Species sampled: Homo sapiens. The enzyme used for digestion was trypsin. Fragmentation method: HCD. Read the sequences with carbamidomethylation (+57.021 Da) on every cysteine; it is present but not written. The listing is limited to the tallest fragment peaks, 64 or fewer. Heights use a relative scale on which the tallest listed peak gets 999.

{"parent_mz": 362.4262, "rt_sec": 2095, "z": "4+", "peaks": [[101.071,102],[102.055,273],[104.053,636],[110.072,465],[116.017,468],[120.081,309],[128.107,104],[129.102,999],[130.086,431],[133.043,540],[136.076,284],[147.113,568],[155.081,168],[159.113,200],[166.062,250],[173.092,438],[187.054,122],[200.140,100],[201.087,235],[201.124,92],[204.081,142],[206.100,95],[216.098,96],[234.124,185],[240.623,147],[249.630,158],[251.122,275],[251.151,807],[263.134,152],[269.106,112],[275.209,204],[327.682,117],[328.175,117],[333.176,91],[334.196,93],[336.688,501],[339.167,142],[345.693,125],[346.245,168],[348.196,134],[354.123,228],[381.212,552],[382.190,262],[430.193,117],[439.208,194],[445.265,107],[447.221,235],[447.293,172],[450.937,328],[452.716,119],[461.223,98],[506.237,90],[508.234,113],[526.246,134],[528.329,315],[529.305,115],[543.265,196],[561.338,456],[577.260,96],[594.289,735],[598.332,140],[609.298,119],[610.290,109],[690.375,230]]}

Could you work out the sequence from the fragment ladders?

Precursor m/z = 362.4262, charge = 4+, neutral mass = 1445.676 Da.

With water plus a proton (19.018) as the starting point, the y ladder from the C-terminus reads:
y1 147.113: +128.095 = K
y2 275.209: +128.096 = K
y3 346.245: +71.036 = A
y4 447.293: +101.048 = T
y5 561.338: +114.045 = N
y6 690.375: +129.037 = E
Remainder from the last y ion to MH+: 756.31 = an unread stretch

b series, read from the N-terminus, starting from a proton (1.007):
b2 251.151: +250.144 = a gap that could be H + L/I
b3 382.190: +131.039 = M
b4 439.208: +57.018 = G
b5 526.246: +87.038 = S

Across the two ladders, b 526.246 to the complement of y 690.375: 231.07 = a gap that could be A + C(+57.02)

Result: (250.144 Da)MGS(231.07 Da)ENTAKK, incomplete where a mass is shown.

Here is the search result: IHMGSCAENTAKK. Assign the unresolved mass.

Gap 250.144 -> IH (250.143)
Gap 231.07 -> C(cam)A (231.068)
Total: 1445.676 Da calculated, 1445.676 Da from the precursor.

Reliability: 0.99
Peaks accounted for: 102.055 -> Imm-E | 104.053 -> Imm-M | 110.072 -> Imm-H | 129.102 -> y1-H2O | 130.086 -> y1-NH3 | 133.043 -> Imm-C(cam) | 147.113 -> y1 | 251.151 -> b2 | 275.209 -> y2 | 336.688 -> y6-H2O++ | 345.693 -> y6++ | 346.245 -> y3 | 381.212 -> y7++ | 382.190 -> b3 | 439.208 -> b4 | 447.293 -> y4 | 452.716 -> y8-NH3++ | 461.223 -> y8++ | 508.234 -> b5-H2O | 526.246 -> b5 | 561.338 -> y5 | 690.375 -> y6